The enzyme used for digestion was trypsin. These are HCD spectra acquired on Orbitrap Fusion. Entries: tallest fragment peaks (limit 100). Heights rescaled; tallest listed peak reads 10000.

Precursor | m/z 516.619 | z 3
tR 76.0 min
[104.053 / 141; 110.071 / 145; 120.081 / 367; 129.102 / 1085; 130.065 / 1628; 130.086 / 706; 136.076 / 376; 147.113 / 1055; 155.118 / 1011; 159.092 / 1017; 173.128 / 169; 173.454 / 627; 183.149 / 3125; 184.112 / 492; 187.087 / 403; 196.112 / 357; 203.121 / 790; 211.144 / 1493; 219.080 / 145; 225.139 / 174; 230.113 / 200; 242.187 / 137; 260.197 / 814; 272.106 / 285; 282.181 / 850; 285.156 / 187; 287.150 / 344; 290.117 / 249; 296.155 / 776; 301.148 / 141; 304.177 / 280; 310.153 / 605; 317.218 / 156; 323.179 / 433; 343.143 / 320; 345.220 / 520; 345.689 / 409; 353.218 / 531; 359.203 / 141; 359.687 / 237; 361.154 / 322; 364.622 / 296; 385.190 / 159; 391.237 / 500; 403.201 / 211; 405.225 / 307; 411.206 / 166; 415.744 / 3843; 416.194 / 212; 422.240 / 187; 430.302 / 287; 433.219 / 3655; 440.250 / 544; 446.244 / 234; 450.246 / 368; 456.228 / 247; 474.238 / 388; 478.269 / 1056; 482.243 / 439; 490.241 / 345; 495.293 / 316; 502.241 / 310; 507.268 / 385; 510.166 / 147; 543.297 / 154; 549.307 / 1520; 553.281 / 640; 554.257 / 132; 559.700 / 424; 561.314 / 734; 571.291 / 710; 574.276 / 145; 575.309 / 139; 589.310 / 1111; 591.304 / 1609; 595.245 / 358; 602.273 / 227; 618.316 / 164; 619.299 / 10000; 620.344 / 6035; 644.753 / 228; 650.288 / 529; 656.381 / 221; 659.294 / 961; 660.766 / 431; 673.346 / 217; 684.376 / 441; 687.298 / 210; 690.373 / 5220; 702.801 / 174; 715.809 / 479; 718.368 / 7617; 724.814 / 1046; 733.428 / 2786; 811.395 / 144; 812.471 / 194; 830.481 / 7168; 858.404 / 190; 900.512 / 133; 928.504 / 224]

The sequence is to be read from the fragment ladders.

At charge 3+, a precursor m/z of 516.619 gives a neutral mass of 1546.835 Da.

We read the y series from the C-terminus, starting from water plus a proton (19.018):
y1 147.113: +128.095 = K
y2 260.197: +113.084 = L/I
y3 391.237: +131.040 = M
y4 478.269: +87.032 = S
y5 549.307: +71.038 = A
y6 620.344: +71.037 = A
y7 733.428: +113.084 = L/I
y8 830.481: +97.053 = P
The gap from the last y ion to the whole peptide (MH+) is 717.36, which corresponds to unidentified residues

The b-ion series, read from the N-terminus, with a start of 1.007 (one proton):
b2 304.177: +303.170 = a mass that would fit F + R
b3 433.219: +129.042 = E
b4 619.299: +186.080 = W
b5 718.368: +99.069 = V
b7 928.504: +210.136 = a mass that would fit L/I + P

Partial sequence: [303.170 Da]EWVPLAASMLK. Each L may be isoleucine.

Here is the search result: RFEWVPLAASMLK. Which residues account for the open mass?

The gap of 303.170 is RF, calculated 303.170.
Whole peptide: calculated 1546.833 Da, measured 1546.835.

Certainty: secure, 99%
Peaks accounted for: 104.053 [imm. M], 120.081 [imm. F], 129.102 [y1-H2O], 130.086 [y1-NH3], 147.113 [y1], 159.092 [imm. W], 183.149 [internal-PL-CO], 211.144 [internal-PL], 219.080 [internal-SM], 230.113 [internal-AAS], 242.187 [y2-H2O], 260.197 [y2], 272.106 [internal-ASM-H2O], 282.181 [internal-PLA], 287.150 [b2-NH3], 290.117 [internal-ASM], 301.148 [b4-H2O++], 304.177 [b2], 310.153 [b4++], 353.218 [internal-PLAA], 359.687 [b5++], 361.154 [internal-AASM], 391.237 [y3], 403.201 [internal-ASML], 405.225 [a3], 415.744 [y8++], 416.194 [b3-NH3], 433.219 [b3], 440.250 [internal-PLAAS], 478.269 [y4], 549.307 [y5], 571.291 [internal-PLAASM], 591.304 [a4], 602.273 [b4-NH3], 619.299 [b4], 620.344 [y6], 690.373 [a5], 718.368 [b5], 733.428 [y7], 812.471 [y8-H2O], 830.481 [y8], 900.512 [a7], 928.504 [b7]